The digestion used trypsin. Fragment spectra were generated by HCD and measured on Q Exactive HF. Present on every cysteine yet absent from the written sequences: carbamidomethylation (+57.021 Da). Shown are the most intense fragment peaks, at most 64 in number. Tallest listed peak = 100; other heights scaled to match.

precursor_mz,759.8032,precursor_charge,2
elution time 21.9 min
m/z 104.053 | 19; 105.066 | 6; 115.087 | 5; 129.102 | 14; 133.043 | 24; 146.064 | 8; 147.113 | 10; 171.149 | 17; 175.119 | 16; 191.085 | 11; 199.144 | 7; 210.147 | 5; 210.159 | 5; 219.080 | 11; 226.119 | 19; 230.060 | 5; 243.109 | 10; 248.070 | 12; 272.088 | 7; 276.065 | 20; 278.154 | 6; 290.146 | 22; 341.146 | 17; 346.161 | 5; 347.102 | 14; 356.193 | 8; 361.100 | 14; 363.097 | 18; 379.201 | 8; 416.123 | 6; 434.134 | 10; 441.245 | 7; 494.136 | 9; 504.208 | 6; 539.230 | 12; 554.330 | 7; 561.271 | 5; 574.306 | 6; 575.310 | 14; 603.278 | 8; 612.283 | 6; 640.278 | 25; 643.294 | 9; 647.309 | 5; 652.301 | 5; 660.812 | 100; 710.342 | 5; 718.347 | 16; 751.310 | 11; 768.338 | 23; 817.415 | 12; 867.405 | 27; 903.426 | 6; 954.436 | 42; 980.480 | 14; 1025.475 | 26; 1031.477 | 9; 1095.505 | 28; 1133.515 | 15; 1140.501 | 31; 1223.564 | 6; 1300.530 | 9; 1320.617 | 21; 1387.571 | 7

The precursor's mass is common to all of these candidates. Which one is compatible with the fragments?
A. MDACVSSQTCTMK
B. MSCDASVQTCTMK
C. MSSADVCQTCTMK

Option: B; peptide: MSCDASVQTCTMK. In terms of matched b and y ions, the counts are 7 for A, 14 for B and 9 for C.

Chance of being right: 0.90
Fragment ions:
| m/z | ion |
|---|---|
| 147.113 | y(1) |
| 278.154 | y(2) |
| 379.201 | y(3) |
| 539.230 | y(4) |
| 640.278 | y(5) |
| 768.338 | y(6) |
| 867.405 | y(7) |
| 954.436 | y(8) |
| 1025.475 | y(9) |
| 1140.501 | y(10) |
| 1300.530 | y(11) |
| 1387.571 | y(12) |
| 219.080 | b(2) |
| 494.136 | b(4) |
| 129.102 | y(1)-H2O |
| 751.310 | y(6)-NH3 |
| 361.100 | b(3)-H2O |
| 191.085 | a(2) |
| 347.102 | int(CDA) |
| 363.097 | int(SCD) |
| 434.134 | int(SCDA) |
| 104.053 | immonium M |
| 133.043 | immonium C(cam) |